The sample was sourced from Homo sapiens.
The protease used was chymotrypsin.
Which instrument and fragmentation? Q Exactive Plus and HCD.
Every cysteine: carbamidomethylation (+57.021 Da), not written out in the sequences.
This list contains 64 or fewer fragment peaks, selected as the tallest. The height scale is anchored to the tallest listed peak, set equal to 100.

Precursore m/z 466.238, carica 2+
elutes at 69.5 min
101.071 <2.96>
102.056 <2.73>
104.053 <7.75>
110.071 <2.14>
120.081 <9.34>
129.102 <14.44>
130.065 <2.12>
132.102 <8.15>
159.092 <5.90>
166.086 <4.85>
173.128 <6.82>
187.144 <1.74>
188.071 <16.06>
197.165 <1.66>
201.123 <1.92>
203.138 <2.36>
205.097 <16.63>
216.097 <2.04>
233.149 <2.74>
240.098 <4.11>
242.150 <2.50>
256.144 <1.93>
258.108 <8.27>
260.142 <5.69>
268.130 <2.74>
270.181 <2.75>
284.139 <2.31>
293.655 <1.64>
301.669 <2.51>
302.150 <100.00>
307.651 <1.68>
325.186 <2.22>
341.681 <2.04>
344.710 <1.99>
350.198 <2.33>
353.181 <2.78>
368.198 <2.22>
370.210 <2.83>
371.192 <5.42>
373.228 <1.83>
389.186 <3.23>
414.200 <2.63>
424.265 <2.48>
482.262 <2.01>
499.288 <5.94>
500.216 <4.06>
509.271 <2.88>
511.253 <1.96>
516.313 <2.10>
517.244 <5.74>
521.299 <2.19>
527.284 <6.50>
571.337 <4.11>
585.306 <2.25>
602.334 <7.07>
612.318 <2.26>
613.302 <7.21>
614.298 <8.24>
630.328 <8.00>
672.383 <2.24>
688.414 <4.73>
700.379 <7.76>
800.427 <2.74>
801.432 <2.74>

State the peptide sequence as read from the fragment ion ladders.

In neutral form, the 2+ precursor at m/z 466.238 has a mass of 930.461 Da.

Reading from the C-terminal end, the y series starts at water plus a proton (19.018):
y1 205.097: +186.079 = W
y2 302.150: +97.053 = P
y ion 800.427: +498.277 = a gap of unknown composition
From: last y ion; to: whole peptide (MH+); difference: 131.04 = M

b series, reading in from the N-terminus, initial value a proton (1.007):
b2 260.142: +259.135 = a gap that could be K + M
b3 389.186: +129.044 = E
b4 517.244: +128.058 = Q
b5 630.328: +113.084 = L/I
How far from the last b ion to MH+ minus water? 283.13 = a gap that could be P + W

b 260.142 plus y 800.427 differs from the neutral mass plus two protons by 128.09 = K

MKEQIPW is the matched peptide, and its calculated mass is 930.463 Da. The masses do not tell L from I, so that choice is not read from the ladders.

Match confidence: secure
Explained peaks:
mz,ion
205.097,y1 +W
302.150,y2 +P
800.427,y6
260.142,b2 +MK
389.186,b3 +E
517.244,b4 +Q
630.328,b5 +I
284.139,y2-H2O
500.216,b4-NH3
612.318,b5-H2O
613.302,b5-NH3
602.334,a5
240.098,int EQ-H2O
242.150,int QI
258.108,int EQ
353.181,int EQI-H2O
371.192,int EQI
499.288,int KEQI
101.071,imm(Q)
102.056,imm(E)
104.053,imm(M)
159.092,imm(W)
801.432,y6 13C